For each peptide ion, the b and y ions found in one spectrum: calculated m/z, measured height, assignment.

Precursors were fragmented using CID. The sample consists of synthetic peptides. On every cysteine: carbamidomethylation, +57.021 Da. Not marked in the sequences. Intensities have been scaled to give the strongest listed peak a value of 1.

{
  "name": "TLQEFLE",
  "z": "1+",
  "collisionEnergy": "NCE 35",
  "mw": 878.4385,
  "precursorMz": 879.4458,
  "data": [[343.20, 0.04, "b3"], [408.21, 0.01, "y3"], [472.24, 0.11, "b4"], [537.26, 0.07, "y4"], [619.31, 0.47, "b5"], [665.31, 0.15, "y5"], [732.39, 1.00, "b6"]]
}

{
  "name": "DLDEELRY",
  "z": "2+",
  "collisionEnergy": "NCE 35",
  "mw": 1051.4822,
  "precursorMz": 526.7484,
  "data": [[182.08, 0.33, "y1"], [229.12, 0.28, "b2"], [338.18, 0.33, "y2"], [344.15, 0.17, "b3"], [355.18, 0.01, "y5 2+"], [412.69, 0.08, "y6 2+"], [436.21, 0.42, "b7 2+"], [451.27, 0.27, "y3"], [469.23, 0.06, "y7 2+"], [473.19, 0.11, "b4"], [580.31, 0.25, "y4"], [602.23, 0.15, "b5"], [709.35, 0.29, "y5"], [715.31, 0.15, "b6"], [824.38, 1.00, "y6"], [871.42, 0.72, "b7"]]
}

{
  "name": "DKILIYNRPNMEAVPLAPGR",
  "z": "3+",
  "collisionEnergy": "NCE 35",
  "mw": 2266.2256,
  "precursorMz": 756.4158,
  "data": [[244.13, 0.04, "b2"], [305.69, 0.03, "y6 2+"], [329.19, 0.04, "y3"], [355.22, 0.01, "y7 2+"], [357.21, 0.09, "b3"], [400.23, 0.03, "y4"], [470.30, 0.10, "b4"], [513.31, 0.03, "y5"], [520.78, 0.02, "y10 2+"], [557.32, 0.02, "b9 2+"], [577.80, 0.02, "y11 2+"], [583.38, 0.13, "b5"], [610.37, 0.63, "y6"], [614.35, 0.05, "b10 2+"], [626.33, 0.05, "y12 2+"], [679.87, 0.07, "b11 2+"], [704.38, 0.07, "y13 2+"], [709.44, 0.10, "y7"], [744.39, 0.20, "b12 2+"], [746.44, 0.05, "b6"], [779.91, 0.08, "b13 2+"], [780.47, 0.17, "y8"], [829.44, 0.58, "b14 2+"], [842.93, 0.75, "y15 2+"], [860.49, 0.03, "b7"], [877.97, 0.02, "b15 2+"], [899.48, 0.57, "y16 2+"], [909.52, 0.03, "y9"], [934.51, 0.03, "b16 2+"], [956.02, 1.00, "y17 2+"], [970.03, 0.05, "b17 2+"], [1012.56, 0.54, "y18 2+"], [1016.59, 0.04, "b8"], [1018.55, 0.02, "b18 2+"], [1040.56, 0.02, "y10"], [1047.06, 0.02, "b19 2+"], [1076.61, 0.01, "y19 2+"], [1251.65, 0.02, "y12"]]
}

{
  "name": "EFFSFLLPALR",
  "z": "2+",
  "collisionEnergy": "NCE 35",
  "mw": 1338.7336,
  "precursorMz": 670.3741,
  "data": [[277.12, 0.02, "b2"], [424.19, 0.03, "b3"], [456.29, 1.00, "y4"], [511.22, 0.04, "b4"], [532.32, 0.02, "y9 2+"], [569.38, 0.40, "y5"], [658.29, 0.09, "b5"], [682.46, 0.37, "y6"], [771.37, 0.17, "b6"], [829.53, 0.11, "y7"], [884.46, 0.39, "b7"], [916.56, 0.12, "y8"], [981.51, 0.01, "b8"], [1063.63, 0.07, "y9"], [1165.63, 0.03, "b10"]]
}